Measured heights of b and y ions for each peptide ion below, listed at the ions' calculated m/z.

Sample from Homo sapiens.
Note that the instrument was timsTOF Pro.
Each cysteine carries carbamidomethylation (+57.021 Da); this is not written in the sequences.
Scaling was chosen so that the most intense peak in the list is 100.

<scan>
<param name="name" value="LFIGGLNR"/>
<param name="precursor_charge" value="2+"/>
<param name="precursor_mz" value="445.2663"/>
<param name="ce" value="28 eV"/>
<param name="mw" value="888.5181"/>
<peak_mz>374.244 402.246 516.289 629.373 776.441</peak_mz>
<relInt>46 81 35 47 100</relInt>
<ion>"b3" "y3" "y5" "y6" "y7"</ion>
</scan>

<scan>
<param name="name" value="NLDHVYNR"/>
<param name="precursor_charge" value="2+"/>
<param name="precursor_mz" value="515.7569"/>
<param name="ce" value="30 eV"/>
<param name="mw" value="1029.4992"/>
<peak_mz>228.134 343.161 452.225 480.220 551.294 688.353 742.352 803.379 916.464</peak_mz>
<relInt>38 38 38 55 100 41 44 49 22</relInt>
<ion>"b2" "b3" "y3" "b4" "y4" "y5" "b6" "y6" "y7"</ion>
</scan>

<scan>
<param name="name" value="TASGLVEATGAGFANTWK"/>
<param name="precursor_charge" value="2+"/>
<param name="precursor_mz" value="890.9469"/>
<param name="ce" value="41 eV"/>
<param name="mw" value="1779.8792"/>
<peak_mz>260.124 317.146 333.192 430.230 434.240 529.298 548.283 619.320 658.341 729.378 766.388 823.410 830.425 887.447 894.447 951.468 958.484 1015.505 1052.516 1123.553 1162.574 1233.611 1252.596 1347.654 1351.664 1448.702 1464.748 1521.770 1608.802</peak_mz>
<relInt>4 22 3 80 16 57 32 27 28 48 22 69 24 12 30 100 25 7 93 73 8 3 78 8 25 6 4 5 2</relInt>
<ion>"b3" "b4" "y2" "b5" "y3" "b6" "y4" "y5" "b7" "b8" "y6" "y7" "b9" "b10" "y8" "y9" "b11" "b12" "y10" "y11" "b13" "b14" "y12" "b15" "y13" "b16" "y14" "y15" "y16"</ion>
</scan>

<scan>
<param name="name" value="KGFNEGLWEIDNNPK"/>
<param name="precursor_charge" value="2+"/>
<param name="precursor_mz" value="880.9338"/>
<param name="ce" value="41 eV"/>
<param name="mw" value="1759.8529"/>
<peak_mz>244.166 333.192 472.251 576.278 587.278 633.299 746.383 829.405 1061.505 1128.568 1174.589 1289.616 1428.675</peak_mz>
<relInt>78 100 5 33 39 74 29 38 39 33 18 33 27</relInt>
<ion>"y2" "b3" "y4" "b5" "y5" "b6" "b7" "y7" "b9" "y9" "b10" "b11" "y12"</ion>
</scan>

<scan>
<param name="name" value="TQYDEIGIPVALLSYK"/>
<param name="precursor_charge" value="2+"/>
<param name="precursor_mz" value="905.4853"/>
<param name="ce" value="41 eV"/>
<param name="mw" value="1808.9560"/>
<peak_mz>230.114 393.177 397.208 508.204 510.292 623.376 637.246 694.413 750.330 807.352 890.535 920.436 1003.619 1060.640 1116.557 1173.724 1187.594 1302.767 1417.794</peak_mz>
<relInt>61 48 71 64 60 47 40 53 57 66 100 14 44 55 33 31 27 15 44</relInt>
<ion>"b2" "b3" "y3" "b4" "y4" "y5" "b5" "y6" "b6" "b7" "y8" "b8" "y9" "y10" "b10" "y11" "b11" "y12" "y13"</ion>
</scan>

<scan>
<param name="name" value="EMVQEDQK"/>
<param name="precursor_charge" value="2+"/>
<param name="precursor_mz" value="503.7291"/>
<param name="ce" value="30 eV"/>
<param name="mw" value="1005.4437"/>
<peak_mz>390.198 519.241 647.299 746.368 877.408</peak_mz>
<relInt>42 90 77 100 40</relInt>
<ion>"y3" "y4" "y5" "y6" "y7"</ion>
</scan>

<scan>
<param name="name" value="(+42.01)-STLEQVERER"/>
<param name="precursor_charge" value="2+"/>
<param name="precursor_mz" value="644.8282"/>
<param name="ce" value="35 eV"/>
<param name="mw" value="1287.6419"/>
<peak_mz>231.098 344.182 473.224 589.305 816.432 829.394 945.475 1058.559</peak_mz>
<relInt>22 44 43 54 100 55 42 39</relInt>
<ion>"b2" "b3" "b4" "y4" "y6" "b7" "y7" "y8"</ion>
</scan>

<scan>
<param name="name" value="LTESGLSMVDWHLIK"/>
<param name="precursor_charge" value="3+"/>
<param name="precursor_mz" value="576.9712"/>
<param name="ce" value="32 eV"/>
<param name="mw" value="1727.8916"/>
<peak_mz>373.281 510.340 521.281 564.797 649.850 693.366 696.419 735.358 757.887 811.446 910.515 1041.555 1128.587 1241.671 1298.693</peak_mz>
<relInt>61 100 66 86 72 94 76 62 92 93 86 67 25 18 25</relInt>
<ion>"y3" "y4" "y8^2" "y9^2" "y11^2" "y12^2" "y5" "b13^2" "y13^2" "y6" "y7" "y8" "y9" "y10" "y11"</ion>
</scan>

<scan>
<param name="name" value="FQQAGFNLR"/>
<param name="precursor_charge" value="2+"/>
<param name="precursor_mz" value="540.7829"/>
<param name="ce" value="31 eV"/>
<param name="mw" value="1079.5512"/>
<peak_mz>402.246 475.230 606.336 677.373 679.320 805.432 933.490</peak_mz>
<relInt>49 60 59 80 59 100 39</relInt>
<ion>"y3" "b4" "y5" "y6" "b6" "y7" "y8"</ion>
</scan>

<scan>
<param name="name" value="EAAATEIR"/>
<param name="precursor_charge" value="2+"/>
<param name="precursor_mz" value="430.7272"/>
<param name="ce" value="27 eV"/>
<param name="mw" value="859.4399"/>
<peak_mz>288.203 417.246 518.293 589.330 660.367 731.405</peak_mz>
<relInt>27 45 100 48 39 21</relInt>
<ion>"y2" "y3" "y4" "y5" "y6" "y7"</ion>
</scan>

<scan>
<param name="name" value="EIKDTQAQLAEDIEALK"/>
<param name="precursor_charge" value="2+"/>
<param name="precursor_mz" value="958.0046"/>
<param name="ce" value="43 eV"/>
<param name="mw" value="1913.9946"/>
<peak_mz>460.277 486.256 587.304 715.362 786.399 817.430 888.467 914.458 1001.551 1200.647 1227.622 1429.753</peak_mz>
<relInt>71 100 63 54 50 92 56 58 34 55 49 48</relInt>
<ion>"y4" "b4" "b5" "b6" "b7" "y7" "y8" "b8" "y9" "y11" "b11" "y13"</ion>
</scan>

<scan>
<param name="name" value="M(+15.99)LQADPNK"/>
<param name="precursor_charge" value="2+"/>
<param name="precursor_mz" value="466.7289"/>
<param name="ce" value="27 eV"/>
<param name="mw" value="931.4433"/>
<peak_mz>358.208 473.235 544.273 575.249 672.302 672.331 785.415</peak_mz>
<relInt>80 100 64 64 61 83 51</relInt>
<ion>"y3" "y4" "y5" "b5" "b6" "y6" "y7"</ion>
</scan>

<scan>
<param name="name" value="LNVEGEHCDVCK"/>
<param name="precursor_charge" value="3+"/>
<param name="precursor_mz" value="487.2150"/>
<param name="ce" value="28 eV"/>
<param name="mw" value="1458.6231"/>
<peak_mz>307.143 406.212 409.668 470.203 502.700 567.221 616.755 642.309 673.777 681.269 818.328 947.371 1004.392 1133.435</peak_mz>
<relInt>43 66 100 14 54 50 43 38 46 23 57 33 27 51</relInt>
<ion>"y2" "y3" "y6^2" "b8^2" "y8^2" "y9^2" "y10^2" "b6" "y11^2" "y5" "y6" "y7" "y8" "y9"</ion>
</scan>

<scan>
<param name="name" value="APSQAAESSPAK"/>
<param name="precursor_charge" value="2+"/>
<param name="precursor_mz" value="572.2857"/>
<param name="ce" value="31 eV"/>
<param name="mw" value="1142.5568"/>
<peak_mz>218.150 315.203 384.188 455.225 489.267 618.309 689.346 742.337 760.384 829.369 888.442 975.474 997.458</peak_mz>
<relInt>17 18 100 23 21 23 36 15 28 11 14 19 19</relInt>
<ion>"y2" "y3" "b4" "b5" "y5" "y6" "y7" "b8" "y8" "b9" "y9" "y10" "b11"</ion>
</scan>